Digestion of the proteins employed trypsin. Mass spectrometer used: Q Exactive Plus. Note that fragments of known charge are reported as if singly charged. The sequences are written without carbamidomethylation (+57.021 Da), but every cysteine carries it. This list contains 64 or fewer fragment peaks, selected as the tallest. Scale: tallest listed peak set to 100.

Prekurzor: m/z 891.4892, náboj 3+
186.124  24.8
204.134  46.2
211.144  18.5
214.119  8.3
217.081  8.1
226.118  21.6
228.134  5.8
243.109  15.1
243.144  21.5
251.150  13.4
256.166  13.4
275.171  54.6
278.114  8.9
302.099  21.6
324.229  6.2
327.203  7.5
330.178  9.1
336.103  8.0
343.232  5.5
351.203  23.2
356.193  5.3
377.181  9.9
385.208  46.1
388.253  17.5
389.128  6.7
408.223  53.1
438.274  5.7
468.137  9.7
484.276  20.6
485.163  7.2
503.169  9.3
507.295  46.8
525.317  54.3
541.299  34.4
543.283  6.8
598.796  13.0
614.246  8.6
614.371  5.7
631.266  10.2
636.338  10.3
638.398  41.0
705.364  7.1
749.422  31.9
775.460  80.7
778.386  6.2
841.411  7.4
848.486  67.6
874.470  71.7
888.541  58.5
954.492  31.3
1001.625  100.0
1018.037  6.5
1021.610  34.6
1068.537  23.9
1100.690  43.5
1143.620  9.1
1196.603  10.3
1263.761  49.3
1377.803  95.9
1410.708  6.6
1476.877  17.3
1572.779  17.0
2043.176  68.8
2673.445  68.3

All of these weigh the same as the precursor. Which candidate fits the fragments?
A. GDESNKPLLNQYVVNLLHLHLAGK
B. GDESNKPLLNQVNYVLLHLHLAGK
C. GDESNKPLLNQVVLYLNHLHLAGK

B, namely GDESNKPLLNQVNYVLLHLHLAGK. Matching the b and y ions to the spectrum gives 20 for A, 25 for B and 19 for C.

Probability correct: 99%
Explained peaks: y9 = 1001.625, y12 = 1377.803, y7 = 775.460, y8 = 888.541, y3 = 275.171, y5 = 525.317, y11 = 1263.761, y2 = 204.134, y10 = 1100.690, y6 = 638.398, y18(2+) = 1021.610, b9 = 954.492, y2-H2O = 186.124, b10 = 1068.537, b3 = 302.099, int. NK = 243.144, int. PL = 211.144, y4 = 388.253, y13 = 1476.877, b14 = 1572.779, int. NQ = 243.109, int. LH = 251.150, b11(2+) = 598.796, b11 = 1196.603, b6 = 631.266, int. VNY = 377.181, b5 = 503.169, int. SNK = 330.178, int. NY = 278.114, b6-NH3 = 614.246, int. VN = 214.119, int. ES = 217.081, b8 = 841.411, b5-H2O = 485.163, b13(2+) = 705.364, b4 = 389.128, b18(2+) = 1018.037, b14-NH3(2+) = 778.386, int. PLL = 324.229, int. LN = 228.134, int. PLLN = 438.274, int. LNQ = 356.193